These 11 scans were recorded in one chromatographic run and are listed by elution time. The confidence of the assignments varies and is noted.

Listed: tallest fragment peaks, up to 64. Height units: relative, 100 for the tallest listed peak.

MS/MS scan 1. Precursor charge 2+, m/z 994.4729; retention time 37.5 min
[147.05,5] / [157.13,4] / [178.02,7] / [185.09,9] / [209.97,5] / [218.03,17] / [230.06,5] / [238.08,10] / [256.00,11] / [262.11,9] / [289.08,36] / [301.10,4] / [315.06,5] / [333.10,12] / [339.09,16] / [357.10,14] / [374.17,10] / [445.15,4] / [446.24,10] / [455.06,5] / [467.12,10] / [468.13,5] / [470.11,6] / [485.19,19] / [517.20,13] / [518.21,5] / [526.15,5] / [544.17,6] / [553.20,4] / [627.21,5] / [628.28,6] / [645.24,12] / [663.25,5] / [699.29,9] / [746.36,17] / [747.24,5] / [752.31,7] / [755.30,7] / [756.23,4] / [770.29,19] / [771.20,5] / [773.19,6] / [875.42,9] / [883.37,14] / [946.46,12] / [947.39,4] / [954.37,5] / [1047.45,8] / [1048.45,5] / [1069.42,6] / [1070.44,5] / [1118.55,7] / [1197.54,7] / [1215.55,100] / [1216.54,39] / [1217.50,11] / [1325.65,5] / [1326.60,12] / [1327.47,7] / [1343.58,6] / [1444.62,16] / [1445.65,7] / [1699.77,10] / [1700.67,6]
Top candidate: C[+57.0215]GAPSATQPATAETQAIADK, 99%
Formula: C81H134N24O32S
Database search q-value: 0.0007
Assigned peaks:
y12 1215.55
y12 iso1 1216.54
b3 289.08
y7 746.36
b2 218.03
y14 1444.62
y5 517.20
y13-17 or b14-17 1326.60
y9 946.46
y3 333.10
b7 or y6 645.24
y4 446.24
y17 1699.77
y8 875.42
y2 262.11
y10 1047.45
b8-18 755.30
y11 1118.55
y14 iso1 1445.65
y12-18 1197.54
b6 544.17
y6-17 628.28
b8 773.19
y17 iso1 1700.67
y1 147.05
y10 iso1 1048.45
b5-18 455.06
b7-18 627.21
y7 iso1 747.24
y5 iso1 518.21
y3-18 315.06
b6-18 526.15
a5 445.15
y9 iso1 947.39

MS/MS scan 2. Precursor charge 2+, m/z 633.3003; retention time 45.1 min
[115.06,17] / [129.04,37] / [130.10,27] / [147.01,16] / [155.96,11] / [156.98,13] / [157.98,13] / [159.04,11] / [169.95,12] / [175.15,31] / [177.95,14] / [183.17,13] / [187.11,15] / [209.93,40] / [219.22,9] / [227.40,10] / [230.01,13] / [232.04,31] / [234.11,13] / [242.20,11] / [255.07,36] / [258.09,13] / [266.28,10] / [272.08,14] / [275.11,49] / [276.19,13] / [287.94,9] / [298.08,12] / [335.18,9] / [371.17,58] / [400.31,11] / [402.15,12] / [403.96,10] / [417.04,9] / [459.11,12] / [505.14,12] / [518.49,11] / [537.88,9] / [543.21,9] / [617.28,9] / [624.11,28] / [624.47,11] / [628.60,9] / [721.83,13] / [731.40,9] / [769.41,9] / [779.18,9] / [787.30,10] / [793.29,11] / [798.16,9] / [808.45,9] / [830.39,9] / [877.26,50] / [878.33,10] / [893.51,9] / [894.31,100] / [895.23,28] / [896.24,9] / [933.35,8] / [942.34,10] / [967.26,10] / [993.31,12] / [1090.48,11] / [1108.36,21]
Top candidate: RWEFC[+57.0215]DVPR at M+1, 99%
Formula: C56H81N17O15S
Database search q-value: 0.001
Assigned peaks:
b6 894.31
y3 371.17
b6-17 877.26
a1 129.04
y2-17 255.07
y1 175.15
b6 iso1 895.23
y8 1108.36
y2 272.08
y1-18 156.98
b7 993.31
b8 1090.48
y6 793.29
Imm-W 159.04
b6-17 iso1 878.33
b5 779.18

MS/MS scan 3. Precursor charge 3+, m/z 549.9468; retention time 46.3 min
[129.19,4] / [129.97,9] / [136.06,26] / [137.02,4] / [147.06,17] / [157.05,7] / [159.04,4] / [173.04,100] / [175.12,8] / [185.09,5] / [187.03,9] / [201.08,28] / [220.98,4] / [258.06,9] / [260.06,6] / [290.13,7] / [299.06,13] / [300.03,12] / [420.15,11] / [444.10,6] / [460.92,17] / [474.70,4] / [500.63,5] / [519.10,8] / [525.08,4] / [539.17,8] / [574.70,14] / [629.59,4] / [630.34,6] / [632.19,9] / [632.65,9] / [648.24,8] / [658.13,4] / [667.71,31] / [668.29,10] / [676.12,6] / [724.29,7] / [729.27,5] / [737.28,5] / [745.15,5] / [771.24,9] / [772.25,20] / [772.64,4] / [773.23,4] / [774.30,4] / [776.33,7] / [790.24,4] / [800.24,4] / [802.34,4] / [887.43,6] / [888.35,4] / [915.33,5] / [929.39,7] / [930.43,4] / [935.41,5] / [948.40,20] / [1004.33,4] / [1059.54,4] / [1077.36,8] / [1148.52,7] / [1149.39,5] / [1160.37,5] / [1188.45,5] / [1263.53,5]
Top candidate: SLLANAEGDQEVC[+57.0215]IK at M+1, 55%; alternatively SLLAN[+0.9840]AEGDQEVC[+57.0215]IK, 35%
Either deamidation, or the instrument picked a heavier isotope.
Assigned peaks under the best match:
a2 173.04
y12^2 667.71
b2 201.08
y8 948.40
y1 147.06
y10^2 574.70
y3 420.15
y11^2 632.19
y1-17 129.97
y14-18^2 771.24
y5 648.24
y4 519.10
y9^2 539.17
y9 1077.36
y6 776.33
y10 1148.52
y5-18 630.34
y10 iso1 1149.39
y8^2 474.70

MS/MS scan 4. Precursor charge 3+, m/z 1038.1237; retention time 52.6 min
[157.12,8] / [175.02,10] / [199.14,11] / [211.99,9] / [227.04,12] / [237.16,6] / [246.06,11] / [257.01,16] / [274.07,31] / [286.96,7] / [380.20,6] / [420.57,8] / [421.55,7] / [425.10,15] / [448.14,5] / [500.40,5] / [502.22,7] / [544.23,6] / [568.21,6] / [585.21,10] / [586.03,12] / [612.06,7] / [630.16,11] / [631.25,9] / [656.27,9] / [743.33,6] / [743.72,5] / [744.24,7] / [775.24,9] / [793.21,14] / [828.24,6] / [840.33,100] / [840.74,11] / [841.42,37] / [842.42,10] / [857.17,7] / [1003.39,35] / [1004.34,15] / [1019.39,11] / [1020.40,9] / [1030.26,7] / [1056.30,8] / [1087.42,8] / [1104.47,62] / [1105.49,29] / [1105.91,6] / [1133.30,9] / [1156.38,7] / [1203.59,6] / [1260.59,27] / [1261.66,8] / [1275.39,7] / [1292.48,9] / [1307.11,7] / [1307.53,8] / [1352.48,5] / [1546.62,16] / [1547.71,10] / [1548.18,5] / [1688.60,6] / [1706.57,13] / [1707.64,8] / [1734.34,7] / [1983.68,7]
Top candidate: IC[+57.0215]PEPTSSEQYLC[+57.0215]GNDGVTYPSAC[+57.0215]HLR at M+1, 70%; alternatively IC[+57.0215]PEPTSSEQYLC[+57.0215]GN[+0.9840]DGVTYPSAC[+57.0215]HLR, 5%; alternatively IC[+57.0215]PEPTSSEQ[+0.9840]YLC[+57.0215]GNDGVTYPSAC[+57.0215]HLR, 5%; alternatively anything else, 20%
Assigned peaks under the best match:
y7 840.33
y9 1104.47
y8 1003.39
b2 274.07
y9 iso1 1105.49
y11 1260.59
b2-17 257.01
y14 1546.62
y3 425.10
y15 1706.57
a2 246.06
y4 585.21
y1 175.02
y14 iso1 1547.71
y5 656.27
b11 1292.48
y1-18 157.12
y7^2 420.57
y9-17 1087.42
y11 iso1 1261.66
y15 iso1 1707.64
y8^2 502.22
b11-17 1275.39
y15-18 1688.60
y6 743.33
y4-17 568.21
y10 1203.59

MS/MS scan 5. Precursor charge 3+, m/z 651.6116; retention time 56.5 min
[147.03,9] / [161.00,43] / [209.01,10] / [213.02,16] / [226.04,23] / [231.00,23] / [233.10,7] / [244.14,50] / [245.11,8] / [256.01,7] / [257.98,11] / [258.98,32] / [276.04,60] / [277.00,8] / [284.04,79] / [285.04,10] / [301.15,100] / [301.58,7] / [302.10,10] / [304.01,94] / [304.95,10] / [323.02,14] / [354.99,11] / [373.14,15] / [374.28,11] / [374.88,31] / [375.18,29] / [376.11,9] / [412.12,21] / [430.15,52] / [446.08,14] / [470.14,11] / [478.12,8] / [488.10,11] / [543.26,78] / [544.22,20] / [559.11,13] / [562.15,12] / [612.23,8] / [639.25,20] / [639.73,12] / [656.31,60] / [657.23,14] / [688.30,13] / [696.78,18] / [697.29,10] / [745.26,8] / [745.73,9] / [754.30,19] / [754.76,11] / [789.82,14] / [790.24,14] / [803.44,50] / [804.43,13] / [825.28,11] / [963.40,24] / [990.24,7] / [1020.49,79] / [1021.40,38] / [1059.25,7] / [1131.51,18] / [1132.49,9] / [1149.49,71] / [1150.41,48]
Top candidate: C[+39.9949]C[+57.0215]AADDKEGC[+57.0215]FLLEGPK, 90%
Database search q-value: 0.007
Assigned peaks:
y3 301.15
b2 304.01
y9 1020.49
y5 543.26
y10 1149.49
y6 656.31
a2 276.04
y4 430.15
y2 244.14
y7 803.44
y10 iso1 1150.41
y9 iso1 1021.40
b3 375.18
y8 963.40
y11^2 or y6-17 639.25
y5 iso1 544.22
y13^2 754.30
y10-18 1131.51
y12^2 or b12-18^2 696.78
b4 446.08
y6 iso1 657.23
y14^2 790.24
y7 iso1 804.43
y15^2 825.28
y1 147.03
b3 iso1 376.11
y10-18 iso1 1132.49
y13-18^2 745.26
b9 990.24

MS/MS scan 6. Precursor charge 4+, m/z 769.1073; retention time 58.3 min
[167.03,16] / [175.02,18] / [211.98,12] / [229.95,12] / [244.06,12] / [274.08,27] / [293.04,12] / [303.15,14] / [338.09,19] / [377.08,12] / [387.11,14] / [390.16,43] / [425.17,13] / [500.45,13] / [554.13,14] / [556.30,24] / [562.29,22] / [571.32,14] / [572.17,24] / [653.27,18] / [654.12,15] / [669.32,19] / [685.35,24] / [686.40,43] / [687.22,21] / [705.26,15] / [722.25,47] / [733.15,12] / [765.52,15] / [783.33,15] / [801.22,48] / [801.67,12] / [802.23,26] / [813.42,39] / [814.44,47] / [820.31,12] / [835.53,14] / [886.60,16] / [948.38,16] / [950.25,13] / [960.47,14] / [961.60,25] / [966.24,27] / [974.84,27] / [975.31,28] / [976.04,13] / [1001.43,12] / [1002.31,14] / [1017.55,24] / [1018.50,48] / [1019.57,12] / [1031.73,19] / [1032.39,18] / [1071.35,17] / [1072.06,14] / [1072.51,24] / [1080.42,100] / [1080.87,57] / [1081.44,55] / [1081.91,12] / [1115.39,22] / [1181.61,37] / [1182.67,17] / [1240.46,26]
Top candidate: HSTVFDNLPNPD[-18.0106]DRKDYELLC[+57.0215]GDNTR, 60%; alternatively HSTVFDNLPNPDD[-18.0106]RKDYELLC[+57.0215]GDNTR, 25%; alternatively HSTVFDNLPNPDDRKD[-18.0106]YELLC[+57.0215]GDNTR, 5%; alternatively anything else, 10%
Too few site-determining ions to place the modification firmly.
Assigned peaks under the best match:
y18^2 1080.42
b7 801.22
y6 722.25
y3 390.16
y16^2 974.84
y10 1240.46
b5 572.17
y5 562.29
y17^2 1032.39
y1 175.02
y8 948.38
b7-18 783.33
b4 425.17
y13^2 820.31

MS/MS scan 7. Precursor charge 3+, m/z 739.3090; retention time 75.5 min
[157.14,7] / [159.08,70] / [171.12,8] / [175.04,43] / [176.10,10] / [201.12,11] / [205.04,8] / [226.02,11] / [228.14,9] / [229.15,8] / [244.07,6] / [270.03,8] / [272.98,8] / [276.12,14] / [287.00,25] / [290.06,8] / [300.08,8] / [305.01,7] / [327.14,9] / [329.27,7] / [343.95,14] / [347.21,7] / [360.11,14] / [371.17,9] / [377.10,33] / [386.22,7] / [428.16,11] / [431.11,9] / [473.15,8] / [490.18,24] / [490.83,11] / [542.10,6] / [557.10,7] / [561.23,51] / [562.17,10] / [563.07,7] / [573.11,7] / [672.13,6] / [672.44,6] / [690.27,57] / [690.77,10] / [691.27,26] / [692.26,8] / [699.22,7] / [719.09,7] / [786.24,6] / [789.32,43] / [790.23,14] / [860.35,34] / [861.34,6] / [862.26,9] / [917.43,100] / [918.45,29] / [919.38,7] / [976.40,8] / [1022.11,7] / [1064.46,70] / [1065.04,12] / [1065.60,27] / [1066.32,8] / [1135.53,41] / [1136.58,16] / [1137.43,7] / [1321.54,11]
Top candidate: [+43.0058]-DQGSC[+57.0215]GSC[+57.0215]WAFGAVEAISDR, 90%
Formula: C90H134N28O34S2
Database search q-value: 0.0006
Assigned peaks:
y9 917.43
Imm-W 159.08
y10 1064.46
y6 690.27
y5 561.23
y7 789.32
y1 175.04
y11 1135.53
y8 860.35
y3 377.10
y9 iso1 918.45
b2 287.00
y4 490.18
y11 iso1 1136.58
y7 iso1 790.23
y3-17 360.11
b3 343.95
y12 1321.54
y5 iso1 562.17
b4 431.11
y4-17 473.15
y2 290.06
y2-17 272.98
b2-17 270.03
b5-18 573.11
y8 iso1 861.34

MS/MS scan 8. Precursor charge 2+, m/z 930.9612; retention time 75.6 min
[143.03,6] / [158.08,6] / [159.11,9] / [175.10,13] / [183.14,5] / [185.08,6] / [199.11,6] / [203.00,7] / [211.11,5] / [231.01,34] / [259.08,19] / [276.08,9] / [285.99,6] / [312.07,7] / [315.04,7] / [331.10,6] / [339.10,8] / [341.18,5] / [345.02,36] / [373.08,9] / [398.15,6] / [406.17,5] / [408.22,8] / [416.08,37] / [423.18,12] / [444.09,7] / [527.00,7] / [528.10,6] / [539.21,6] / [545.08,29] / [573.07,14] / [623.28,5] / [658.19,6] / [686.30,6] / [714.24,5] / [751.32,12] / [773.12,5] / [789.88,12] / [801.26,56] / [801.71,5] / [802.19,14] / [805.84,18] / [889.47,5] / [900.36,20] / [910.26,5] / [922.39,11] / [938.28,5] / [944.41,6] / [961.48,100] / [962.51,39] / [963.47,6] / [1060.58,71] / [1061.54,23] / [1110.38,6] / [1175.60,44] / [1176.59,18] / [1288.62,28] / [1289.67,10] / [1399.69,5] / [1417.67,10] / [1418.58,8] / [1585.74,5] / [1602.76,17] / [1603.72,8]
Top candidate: M[+15.9949]E[-18.0106]NAELDVPIQSIFTR, 90%
Formula: C81H129N21O27S
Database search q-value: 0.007
Assigned peaks:
y8 961.48
y9 1060.58
b7 801.26
y10 1175.60
y8 iso1 962.51
a4 416.08
a3 345.02
a2 231.01
a5 545.08
y11 1288.62
y9 iso1 1061.54
b8 900.36
b2 or y2-17 259.08
y10 iso1 1176.59
y14 1602.76
b5 573.07
y1 175.10
y6 751.32
y3 423.18
y12 1417.67
y11 iso1 1289.67
b3 373.08
y2 276.08
y12 iso1 1418.58
y14 iso1 1603.72
b4 444.09
b10 1110.38
y1-17 158.08
a6 658.19
b6 686.30
y8-17 944.41
y12-18 1399.69
y3-17 406.17
y5 623.28
a7 773.12

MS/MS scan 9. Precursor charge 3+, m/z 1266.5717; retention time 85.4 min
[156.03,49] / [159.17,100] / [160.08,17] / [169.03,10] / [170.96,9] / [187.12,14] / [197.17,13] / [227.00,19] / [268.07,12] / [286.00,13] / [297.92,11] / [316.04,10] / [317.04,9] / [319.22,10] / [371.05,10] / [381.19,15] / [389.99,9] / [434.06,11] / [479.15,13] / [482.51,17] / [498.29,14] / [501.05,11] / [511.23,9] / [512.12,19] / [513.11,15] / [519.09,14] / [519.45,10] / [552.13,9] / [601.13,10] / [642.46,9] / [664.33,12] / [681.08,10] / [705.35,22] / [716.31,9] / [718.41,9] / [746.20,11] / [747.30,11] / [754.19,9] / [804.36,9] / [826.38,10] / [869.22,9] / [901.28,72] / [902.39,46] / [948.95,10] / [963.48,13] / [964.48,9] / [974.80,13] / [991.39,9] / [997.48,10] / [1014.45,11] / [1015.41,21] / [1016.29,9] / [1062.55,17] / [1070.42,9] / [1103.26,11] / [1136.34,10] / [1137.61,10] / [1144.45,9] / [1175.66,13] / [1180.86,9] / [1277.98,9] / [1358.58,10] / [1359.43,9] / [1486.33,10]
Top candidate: GAWPSTLLSVQHVIDC[+57.0215]GDAGSC[+57.0215]EGGNDLPVWEYAH, 90%
Formula: C165H241N45O55S2
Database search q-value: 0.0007
Assigned peaks:
Imm-W 159.17
y7 901.28
y1 156.03
y7 iso1 902.39
y5 705.35
y2 227.00
y4 519.09
y8 1014.45
b8 826.38
b13-18 1358.58
y6 804.36
y3 389.99
b25^2 1277.98
b13-18 iso1 1359.43

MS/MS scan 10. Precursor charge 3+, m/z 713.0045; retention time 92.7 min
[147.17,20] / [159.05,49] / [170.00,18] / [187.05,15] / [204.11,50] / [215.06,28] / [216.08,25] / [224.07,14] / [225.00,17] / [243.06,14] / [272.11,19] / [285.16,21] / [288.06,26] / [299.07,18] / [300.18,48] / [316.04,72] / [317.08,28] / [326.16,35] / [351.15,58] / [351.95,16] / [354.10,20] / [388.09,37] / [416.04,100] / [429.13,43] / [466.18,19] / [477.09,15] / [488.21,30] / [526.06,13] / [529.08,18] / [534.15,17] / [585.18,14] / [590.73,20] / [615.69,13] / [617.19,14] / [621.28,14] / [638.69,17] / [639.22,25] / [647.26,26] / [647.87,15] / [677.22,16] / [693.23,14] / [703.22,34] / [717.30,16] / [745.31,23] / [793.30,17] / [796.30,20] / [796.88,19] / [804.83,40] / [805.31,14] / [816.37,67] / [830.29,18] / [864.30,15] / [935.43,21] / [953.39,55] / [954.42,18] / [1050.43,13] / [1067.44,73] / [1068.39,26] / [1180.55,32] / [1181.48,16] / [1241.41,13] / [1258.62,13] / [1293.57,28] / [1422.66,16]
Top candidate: PSSC[+57.0215]PATC[+57.0215]PPKPPTC[+57.0215]APGVR, 35%; alternatively anything else, 65%
Assigned peaks:
b7^2 351.15
y8^2 429.13
y15^2 804.83
y12^2 639.22
y11^2 590.73
b3 272.11
b5 529.08

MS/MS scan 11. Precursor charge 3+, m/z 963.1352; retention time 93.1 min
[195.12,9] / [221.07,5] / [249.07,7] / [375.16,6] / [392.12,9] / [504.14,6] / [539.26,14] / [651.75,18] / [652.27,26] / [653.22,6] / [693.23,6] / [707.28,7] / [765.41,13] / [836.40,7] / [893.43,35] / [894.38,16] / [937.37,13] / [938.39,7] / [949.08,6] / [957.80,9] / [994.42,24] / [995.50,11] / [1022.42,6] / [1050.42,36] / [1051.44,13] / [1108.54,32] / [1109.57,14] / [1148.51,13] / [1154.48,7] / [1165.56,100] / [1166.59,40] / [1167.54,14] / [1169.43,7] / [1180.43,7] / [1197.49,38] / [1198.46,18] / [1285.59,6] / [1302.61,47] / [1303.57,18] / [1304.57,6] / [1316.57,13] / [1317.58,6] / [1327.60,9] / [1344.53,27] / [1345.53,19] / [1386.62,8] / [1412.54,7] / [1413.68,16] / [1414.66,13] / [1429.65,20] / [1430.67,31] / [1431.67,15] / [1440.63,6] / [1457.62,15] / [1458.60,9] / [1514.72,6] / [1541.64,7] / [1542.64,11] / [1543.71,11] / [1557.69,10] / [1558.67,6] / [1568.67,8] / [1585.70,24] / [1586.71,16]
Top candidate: [+43.0058]-FC[+57.0215]ADRPFLFFIQHGNTGAILFC[+57.0215]GR, 45%; alternatively anything else, 55%
Assigned peaks:
y11 1165.56
y12 1302.61
y11 iso1 1166.59
b9 1197.49
b8 1050.42
y8 893.43
y10 1108.54
y13 1430.67
b10 1344.53
y5 652.27
y9 994.42
b12 1585.70
a11 1429.65
b10 iso1 1345.53
y12 iso1 1303.57
b9 iso1 1198.46
y12^2 651.75
y8 iso1 894.38
b12 iso1 1586.71
b11 1457.62
y13 iso1 1431.67
y10 iso1 1109.57
y4 539.26
y6 765.41
b7 937.37
a10 1316.57
b8 iso1 1051.44
y11-17 1148.51
y14 1543.71
y9 iso1 995.50
b11 iso1 1458.60
y3 392.12
b10-17 1327.60
b12-17 1568.67
a9 1169.43
b9-17 1180.43
y7 836.40
b5 693.23
y3-17 375.16
b11-17 1440.63
y12-17 1285.59
y5 iso1 653.22
a8 1022.42

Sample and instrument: The protease here was trypsin. Spectra were acquired by HCD fragmentation. Fragment masses are of low resolution, good to about 0.5 m/z.